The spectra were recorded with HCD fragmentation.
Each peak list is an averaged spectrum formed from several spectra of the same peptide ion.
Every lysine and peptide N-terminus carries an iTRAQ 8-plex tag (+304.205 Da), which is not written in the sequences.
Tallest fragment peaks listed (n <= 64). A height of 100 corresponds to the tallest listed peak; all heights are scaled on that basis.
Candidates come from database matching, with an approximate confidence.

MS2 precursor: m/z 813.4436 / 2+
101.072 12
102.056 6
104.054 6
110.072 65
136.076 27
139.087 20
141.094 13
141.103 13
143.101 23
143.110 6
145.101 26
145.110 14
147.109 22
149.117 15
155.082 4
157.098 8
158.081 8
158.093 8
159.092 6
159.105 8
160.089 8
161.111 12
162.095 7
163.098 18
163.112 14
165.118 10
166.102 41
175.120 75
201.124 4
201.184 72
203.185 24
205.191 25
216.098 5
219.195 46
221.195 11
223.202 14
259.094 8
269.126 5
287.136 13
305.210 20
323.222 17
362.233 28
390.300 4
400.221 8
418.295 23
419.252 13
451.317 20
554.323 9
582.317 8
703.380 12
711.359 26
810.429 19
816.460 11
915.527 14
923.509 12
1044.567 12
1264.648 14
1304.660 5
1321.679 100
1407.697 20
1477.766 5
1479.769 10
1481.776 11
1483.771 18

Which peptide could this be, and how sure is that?
#1 GGYEVLSQALER 99%

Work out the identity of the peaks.
101.072 (immonium Q), 102.056 (immonium E), 136.076 (immonium Y), 158.093 (y1-NH3+), 175.120 (y1+), 287.136 (y2-NH3+), 305.210 (whole tag), 362.233 (b1+), 400.221 (y3-NH3+), 419.252 (b2+), 554.323 (a3+), 582.317 (b3+), 703.380 (y6+), 711.359 (b4+), 810.429 (b5+), 816.460 (y7+), 915.527 (y8+), 923.509 (b6+), 1044.567 (y9+), 1264.648 (y11+)

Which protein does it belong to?
7-carboxy-7-deazaguanine synthase (queE, P64554), residues 143 to 154.

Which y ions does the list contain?
y1, y6, y7, y8, y9 and y11.

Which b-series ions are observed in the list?
b1, b2, b3, b4, b5 and b6.